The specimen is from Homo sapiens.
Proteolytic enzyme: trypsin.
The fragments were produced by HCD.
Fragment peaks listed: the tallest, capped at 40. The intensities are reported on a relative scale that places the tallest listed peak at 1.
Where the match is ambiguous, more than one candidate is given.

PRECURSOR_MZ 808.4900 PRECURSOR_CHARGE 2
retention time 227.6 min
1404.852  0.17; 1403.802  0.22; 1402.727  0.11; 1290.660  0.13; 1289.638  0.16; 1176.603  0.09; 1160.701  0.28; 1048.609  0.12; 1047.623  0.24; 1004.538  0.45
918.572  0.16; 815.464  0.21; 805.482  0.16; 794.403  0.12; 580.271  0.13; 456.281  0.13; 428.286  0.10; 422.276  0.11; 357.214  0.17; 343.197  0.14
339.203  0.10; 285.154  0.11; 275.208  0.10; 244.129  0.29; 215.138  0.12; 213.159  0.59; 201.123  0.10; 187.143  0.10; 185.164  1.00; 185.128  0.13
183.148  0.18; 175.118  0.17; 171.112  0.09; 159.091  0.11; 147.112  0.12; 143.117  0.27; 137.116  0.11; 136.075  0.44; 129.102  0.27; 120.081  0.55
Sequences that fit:
1. VISGVLQ[Deamidated]LGNIVFKK (confidence 99%)
Elemental formula: C76H130N18O20 | Calculated mass: 1614.9709 Da | Explained intensity: 62% | Organism: Homo sapiens
Ion assignments:
F immonium	120.081
y1-H2O	129.102
int. LG-CO	143.117
y1	147.112
int. LG	171.112
a2	185.164
int. IS	201.123
b2	213.159
int. SGV	244.129
y2	275.208
int. LGN	285.154
b4-H2O	339.203
b4	357.214
y3	422.276
a5	428.286
b5	456.281
y7	805.482
y8	918.572
y9	1047.623
y10	1160.701
y13	1403.802